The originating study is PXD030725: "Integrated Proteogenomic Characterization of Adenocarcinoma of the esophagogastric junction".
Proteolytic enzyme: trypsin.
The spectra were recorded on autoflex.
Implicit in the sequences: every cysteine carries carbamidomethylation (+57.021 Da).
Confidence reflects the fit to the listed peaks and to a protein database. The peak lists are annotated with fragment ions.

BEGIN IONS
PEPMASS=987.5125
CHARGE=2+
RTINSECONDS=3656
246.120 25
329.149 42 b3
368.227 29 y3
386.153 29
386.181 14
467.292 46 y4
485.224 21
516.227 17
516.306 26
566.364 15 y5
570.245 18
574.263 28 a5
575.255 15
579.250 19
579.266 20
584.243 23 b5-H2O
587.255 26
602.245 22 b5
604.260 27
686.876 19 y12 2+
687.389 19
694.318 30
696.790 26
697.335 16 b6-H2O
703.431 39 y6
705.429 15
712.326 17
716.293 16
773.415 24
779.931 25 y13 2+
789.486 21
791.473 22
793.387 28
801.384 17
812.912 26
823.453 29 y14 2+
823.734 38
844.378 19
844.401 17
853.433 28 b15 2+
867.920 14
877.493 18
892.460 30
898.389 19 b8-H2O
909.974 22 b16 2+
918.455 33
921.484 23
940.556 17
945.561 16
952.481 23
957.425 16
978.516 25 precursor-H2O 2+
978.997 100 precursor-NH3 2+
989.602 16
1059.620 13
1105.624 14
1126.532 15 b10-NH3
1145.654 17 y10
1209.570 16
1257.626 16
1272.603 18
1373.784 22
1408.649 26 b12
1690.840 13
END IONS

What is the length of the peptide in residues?
17 residues in total.

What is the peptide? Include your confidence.
1. AQESWLNSNLQHVVVIH: 99%

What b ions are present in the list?
b3, b5, b12, b15 and b16.

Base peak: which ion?
m/z 978.997 is due to precursor-NH3 2+, that is, the whole peptide after loss of ammonia.